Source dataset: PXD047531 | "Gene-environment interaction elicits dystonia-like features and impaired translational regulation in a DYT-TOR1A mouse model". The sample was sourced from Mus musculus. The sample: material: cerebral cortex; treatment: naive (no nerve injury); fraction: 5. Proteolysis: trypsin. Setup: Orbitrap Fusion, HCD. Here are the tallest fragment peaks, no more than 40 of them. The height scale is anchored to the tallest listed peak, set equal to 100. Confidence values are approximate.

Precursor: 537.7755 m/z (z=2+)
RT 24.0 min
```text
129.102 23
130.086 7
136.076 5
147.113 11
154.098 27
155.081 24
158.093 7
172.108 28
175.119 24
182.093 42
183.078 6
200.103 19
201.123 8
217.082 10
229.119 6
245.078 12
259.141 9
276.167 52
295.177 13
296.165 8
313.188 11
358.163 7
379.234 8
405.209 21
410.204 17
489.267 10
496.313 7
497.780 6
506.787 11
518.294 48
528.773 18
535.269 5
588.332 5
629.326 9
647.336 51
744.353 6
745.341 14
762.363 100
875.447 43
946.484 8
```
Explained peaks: 175.12 [y1 +R]; 276.17 [y2 +T]; 405.21 [y3 +E]; 518.29 [y4 +L]; 647.34 [y5 +E]; 762.36 [y6 +D]; 875.45 [y7 +L]; 200.10 [b2 +AQ]; 313.19 [b3 +L]; 158.09 [y1-NH3]; 259.14 [y2-NH3]; 629.33 [y5-H2O]; 744.35 [y6-H2O]; 745.34 [y6-NH3]; 182.09 [b2-H2O]; 183.08 [b2-NH3]; 295.18 [b3-H2O]; 410.20 [b4-H2O]; 172.11 [a2]; 528.77 [precursor-H2O++]; 201.12 [LD-CO internal]; 217.08 [DE-CO internal]; 229.12 [LD internal]; 245.08 [DE internal]; 358.16 [LDE internal]
Proposed sequence: AQLDELETR (75%)
Observed mass: 1073.536 Da